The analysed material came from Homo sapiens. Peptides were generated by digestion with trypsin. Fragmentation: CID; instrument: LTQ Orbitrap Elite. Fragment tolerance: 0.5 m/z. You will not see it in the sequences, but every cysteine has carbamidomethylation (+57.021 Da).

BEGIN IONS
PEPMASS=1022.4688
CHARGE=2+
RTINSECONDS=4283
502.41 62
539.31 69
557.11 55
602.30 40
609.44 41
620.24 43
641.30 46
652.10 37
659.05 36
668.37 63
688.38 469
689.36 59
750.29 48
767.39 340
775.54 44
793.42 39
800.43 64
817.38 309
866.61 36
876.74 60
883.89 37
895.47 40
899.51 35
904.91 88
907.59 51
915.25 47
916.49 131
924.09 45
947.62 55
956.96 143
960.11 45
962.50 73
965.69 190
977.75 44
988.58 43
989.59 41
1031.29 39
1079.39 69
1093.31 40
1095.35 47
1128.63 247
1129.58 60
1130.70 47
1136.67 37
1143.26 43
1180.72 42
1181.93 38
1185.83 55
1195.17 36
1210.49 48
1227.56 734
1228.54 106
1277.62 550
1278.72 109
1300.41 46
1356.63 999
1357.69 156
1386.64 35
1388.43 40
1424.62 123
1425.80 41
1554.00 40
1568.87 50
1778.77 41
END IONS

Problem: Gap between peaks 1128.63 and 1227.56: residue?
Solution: Subtraction gives 98.93, which matches the residue mass of valine (V) (99.07).

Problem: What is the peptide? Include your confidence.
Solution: HQPQEFPTYVEPTNDEI (prob. 0.99)

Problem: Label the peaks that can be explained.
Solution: 1356.63 = b11; 1227.56 = b10; 1277.62 = y11; 688.38 = y6; 767.39 = b6; 817.38 = y7; 1128.63 = b9; 1357.69 = b11 13C; 956.96 = b16²⁺; 916.49 = y8; 1424.62 = y12; 1278.72 = y11 13C; 1228.54 = b10 13C; 800.43 = y7-NH3; 1129.58 = b9 13C; 689.36 = y6 13C; 947.62 = b8-H2O; 1210.49 = b10-NH3; 750.29 = b6-NH3; 620.24 = b5; 1778.77 = y15; 602.30 = b5-H2O; 899.51 = y8-NH3

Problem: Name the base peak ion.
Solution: The peak at m/z 1356.63 is the ion b11, which here means the first 11 residues (HQPQEFPTYVE), charge 1+.

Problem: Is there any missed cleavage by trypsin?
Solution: Missed cleavages: none.

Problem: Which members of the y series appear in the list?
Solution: y6, y7, y8, y11, y12 and y15.